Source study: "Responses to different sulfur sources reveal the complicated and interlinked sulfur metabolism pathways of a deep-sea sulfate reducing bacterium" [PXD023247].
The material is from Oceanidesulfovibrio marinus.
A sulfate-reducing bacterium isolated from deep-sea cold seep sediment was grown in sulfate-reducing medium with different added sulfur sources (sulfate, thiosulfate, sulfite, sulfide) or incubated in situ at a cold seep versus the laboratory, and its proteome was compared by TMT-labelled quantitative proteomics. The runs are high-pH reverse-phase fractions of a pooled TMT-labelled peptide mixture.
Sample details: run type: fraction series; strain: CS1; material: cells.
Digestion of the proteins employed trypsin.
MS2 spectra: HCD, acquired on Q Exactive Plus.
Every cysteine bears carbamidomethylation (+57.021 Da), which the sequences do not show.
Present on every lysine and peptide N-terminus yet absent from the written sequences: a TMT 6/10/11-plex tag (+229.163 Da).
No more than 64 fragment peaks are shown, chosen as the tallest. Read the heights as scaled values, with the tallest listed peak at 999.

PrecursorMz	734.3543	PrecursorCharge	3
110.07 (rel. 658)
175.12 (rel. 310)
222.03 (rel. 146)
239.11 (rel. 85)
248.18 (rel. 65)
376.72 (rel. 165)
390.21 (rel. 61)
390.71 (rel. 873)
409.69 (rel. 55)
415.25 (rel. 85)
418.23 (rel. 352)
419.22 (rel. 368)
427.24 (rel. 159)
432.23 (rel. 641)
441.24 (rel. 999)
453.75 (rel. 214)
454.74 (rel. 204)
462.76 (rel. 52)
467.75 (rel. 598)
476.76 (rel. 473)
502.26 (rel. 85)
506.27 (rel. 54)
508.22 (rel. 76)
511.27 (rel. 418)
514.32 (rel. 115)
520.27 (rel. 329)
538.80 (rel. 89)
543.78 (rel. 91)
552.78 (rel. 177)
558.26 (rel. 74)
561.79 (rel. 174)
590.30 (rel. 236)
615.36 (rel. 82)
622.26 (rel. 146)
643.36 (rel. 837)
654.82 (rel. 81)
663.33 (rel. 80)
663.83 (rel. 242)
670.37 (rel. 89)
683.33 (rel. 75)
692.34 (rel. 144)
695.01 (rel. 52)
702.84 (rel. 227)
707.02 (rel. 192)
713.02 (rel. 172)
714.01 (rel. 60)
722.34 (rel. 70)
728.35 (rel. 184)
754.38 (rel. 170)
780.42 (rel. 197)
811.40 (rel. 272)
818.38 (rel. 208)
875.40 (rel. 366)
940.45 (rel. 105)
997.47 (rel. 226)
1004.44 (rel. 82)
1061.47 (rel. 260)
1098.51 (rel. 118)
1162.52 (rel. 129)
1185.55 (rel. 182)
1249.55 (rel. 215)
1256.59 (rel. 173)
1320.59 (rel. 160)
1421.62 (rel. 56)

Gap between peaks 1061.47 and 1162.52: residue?
The step is 101.05; threonine (T) has residue mass 101.05 and matches it.

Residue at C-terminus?
Arginine, i.e. R.

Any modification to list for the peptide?
Yes, oxidation on M17.

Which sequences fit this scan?
GQVEHTASTGEGPVNAM[+15.9949]DR - almost certain

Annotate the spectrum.
| m/z | ion |
|---|---|
| 110.07 | immonium H |
| 175.12 | y1+ |
| 239.11 | int. HT |
| 390.71 | b5++ |
| 409.69 | y7++ |
| 415.25 | b2+ |
| 432.23 | b6-H2O++ |
| 441.24 | b6++ |
| 467.75 | b7-H2O++ |
| 476.76 | b7++ |
| 508.22 | y4+ |
| 511.27 | b8-H2O++ |
| 514.32 | b3+ |
| 520.27 | b8++ |
| 558.26 | y5-CH4SO+ |
| 561.79 | b9-H2O++ |
| 590.30 | b10-H2O++ |
| 615.36 | a4+ |
| 622.26 | y5+ |
| 643.36 | b4+ |
| 654.82 | b11-H2O++ |
| 663.83 | b11++ |
| 683.33 | b12-H2O++ |
| 692.34 | b12++ |
| 713.02 | prec-CH4SO+++ |
| 728.35 | prec-H2O+++ |
| 754.38 | y7-CH4SO+ |
| 780.42 | b5+ |
| 811.40 | y8-CH4SO+ |
| 818.38 | y7+ |
| 875.40 | y8+ |
| 940.45 | y9-CH4SO+ |
| 997.47 | y10-CH4SO+ |
| 1004.44 | y9+ |
| 1061.47 | y10+ |
| 1098.51 | y11-CH4SO+ |
| 1162.52 | y11+ |
| 1185.55 | y12-CH4SO+ |
| 1249.55 | y12+ |
| 1256.59 | y13-CH4SO+ |
| 1320.59 | y13+ |
| 1421.62 | y14+ |